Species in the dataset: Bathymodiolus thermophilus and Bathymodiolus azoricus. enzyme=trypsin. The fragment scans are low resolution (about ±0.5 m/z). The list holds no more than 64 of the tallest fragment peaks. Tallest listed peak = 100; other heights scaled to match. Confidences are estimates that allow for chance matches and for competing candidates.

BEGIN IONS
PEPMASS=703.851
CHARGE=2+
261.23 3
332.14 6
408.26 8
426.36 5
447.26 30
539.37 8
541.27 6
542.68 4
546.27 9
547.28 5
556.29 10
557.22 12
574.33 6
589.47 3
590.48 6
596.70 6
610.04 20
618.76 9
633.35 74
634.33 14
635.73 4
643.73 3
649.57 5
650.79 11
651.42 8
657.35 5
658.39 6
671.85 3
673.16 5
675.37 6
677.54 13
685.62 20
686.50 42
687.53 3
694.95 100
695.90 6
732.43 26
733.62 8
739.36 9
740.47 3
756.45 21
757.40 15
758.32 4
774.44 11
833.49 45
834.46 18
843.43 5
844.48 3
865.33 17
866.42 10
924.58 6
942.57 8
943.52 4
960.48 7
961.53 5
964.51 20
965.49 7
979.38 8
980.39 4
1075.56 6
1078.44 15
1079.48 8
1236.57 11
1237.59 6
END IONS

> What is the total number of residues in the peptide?
Number of residues: 14.

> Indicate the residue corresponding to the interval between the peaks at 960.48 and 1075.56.
gap=115.08; residue=aspartate (D); residue mass=115.03

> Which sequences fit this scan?
GLGTNMTVSVDANK
Confidence: 99%

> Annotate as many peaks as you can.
{"p-H2O²⁺": 694.95, "y6": 633.35, "y8": 833.49, "y4": 447.26, "y7": 732.43, "b8-H2O": 756.45, "y12-H2O²⁺": 610.04, "y9": 964.51, "y8 13C": 834.46, "y10": 1078.44, "y6 13C": 634.33, "b6-NH3": 557.22, "y12": 1236.57, "b8": 774.44, "b6-H2O": 556.29, "y12²⁺": 618.76, "y5": 546.27, "y8-H2O²⁺": 408.26, "y10 13C": 1079.48, "b10-H2O": 942.57, "y7 13C": 733.62, "b10": 960.48, "y9 13C": 965.49, "y12 13C": 1237.59, "b11": 1075.56, "b7": 675.37, "y3": 332.14, "y11²⁺": 590.48, "b6": 574.33, "b7-NH3": 658.39, "b7-H2O": 657.35, "b9-H2O": 843.43, "b5-NH3": 426.36, "y2": 261.23}

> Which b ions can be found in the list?
b6, b7, b8, b10 and b11.

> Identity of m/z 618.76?
For m/z 618.76, the assignment is y12²⁺: the last 12 residues (GTNMTVSVDANK), charge 2+.

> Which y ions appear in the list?
y2, y3, y4, y5, y6, y7, y8, y9, y10, y11 and y12.

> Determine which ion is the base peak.
m/z 694.95, ion p-H2O²⁺, the whole peptide after loss of water.